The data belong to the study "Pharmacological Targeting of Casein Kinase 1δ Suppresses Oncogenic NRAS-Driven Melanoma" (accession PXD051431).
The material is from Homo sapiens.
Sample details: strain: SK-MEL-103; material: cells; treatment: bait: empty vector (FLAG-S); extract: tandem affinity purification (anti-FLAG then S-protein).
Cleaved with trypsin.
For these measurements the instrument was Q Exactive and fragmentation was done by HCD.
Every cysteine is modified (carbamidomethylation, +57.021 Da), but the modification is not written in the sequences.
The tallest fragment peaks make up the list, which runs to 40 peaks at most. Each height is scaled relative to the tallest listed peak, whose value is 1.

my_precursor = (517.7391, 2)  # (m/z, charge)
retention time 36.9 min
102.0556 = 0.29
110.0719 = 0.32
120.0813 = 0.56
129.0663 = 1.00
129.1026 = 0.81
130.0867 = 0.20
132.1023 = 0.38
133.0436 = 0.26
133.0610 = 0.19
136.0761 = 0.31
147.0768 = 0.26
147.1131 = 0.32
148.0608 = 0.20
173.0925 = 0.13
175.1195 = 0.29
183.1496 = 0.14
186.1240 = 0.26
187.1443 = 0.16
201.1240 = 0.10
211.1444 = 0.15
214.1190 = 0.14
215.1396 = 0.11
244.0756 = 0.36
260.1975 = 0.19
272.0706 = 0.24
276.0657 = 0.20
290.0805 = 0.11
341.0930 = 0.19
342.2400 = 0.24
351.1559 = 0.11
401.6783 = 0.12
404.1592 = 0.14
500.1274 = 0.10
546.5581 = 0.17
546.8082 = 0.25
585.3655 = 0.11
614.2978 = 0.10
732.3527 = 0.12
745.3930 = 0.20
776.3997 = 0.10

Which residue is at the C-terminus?
That is leucine or isoleucine (L/I).

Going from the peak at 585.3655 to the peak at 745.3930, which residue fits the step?
The distance between the peaks is 160.0275, which fits the residue mass of cysteine (C) with carbamidomethylation, 160.0306.

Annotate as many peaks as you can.
a1 (102.06) | y1 (132.10) | imm C(cam) (133.04) | b2-H2O (272.07) | b2 (290.08) | y3 (342.24) | y5 (585.37) | y6 (745.39)

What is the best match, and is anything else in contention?
ECCDKPLL
P(correct): 98%

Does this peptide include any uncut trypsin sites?
There are none.